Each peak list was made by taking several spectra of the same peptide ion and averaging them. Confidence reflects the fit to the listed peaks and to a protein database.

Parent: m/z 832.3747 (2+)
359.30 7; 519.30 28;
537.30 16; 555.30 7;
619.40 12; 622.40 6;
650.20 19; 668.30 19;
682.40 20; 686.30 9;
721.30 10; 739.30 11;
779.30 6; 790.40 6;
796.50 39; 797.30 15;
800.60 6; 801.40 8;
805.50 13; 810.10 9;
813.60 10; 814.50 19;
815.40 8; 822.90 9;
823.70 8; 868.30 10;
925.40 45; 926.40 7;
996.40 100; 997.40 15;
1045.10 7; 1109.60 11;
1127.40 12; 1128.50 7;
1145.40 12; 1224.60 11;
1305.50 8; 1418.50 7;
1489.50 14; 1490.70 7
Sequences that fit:
- EYFDIAENYC[Carbamidomethyl]LAR	99%
Elemental formula: C74H106N18O24S
Calculated mass: 1662.7348 Da
Bonds covered: 11 of 12
Taxon: Schizosaccharomyces pombe
Residues the ladder does not order: E1-Y2
Assigned peaks:
359.30,y3
519.30,y4
682.40,y5
796.50,y6
925.40,y7
996.40,y8
1109.60,y9
1224.60,y10
686.30,y11^2
668.30,b5
739.30,b6
868.30,b7
1145.40,b9
1305.50,b10
1418.50,b11
1489.50,b12
779.30,y6-17
537.30,b4-18
650.20,b5-18
721.30,b6-18
1127.40,b9-18
926.40,y7 13C
997.40,y8 13C
1490.70,b12 13C

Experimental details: Sample origin: Schizosaccharomyces pombe. Fragmentation was carried out by CID. MS2 resolution: low (0.5 m/z tolerance).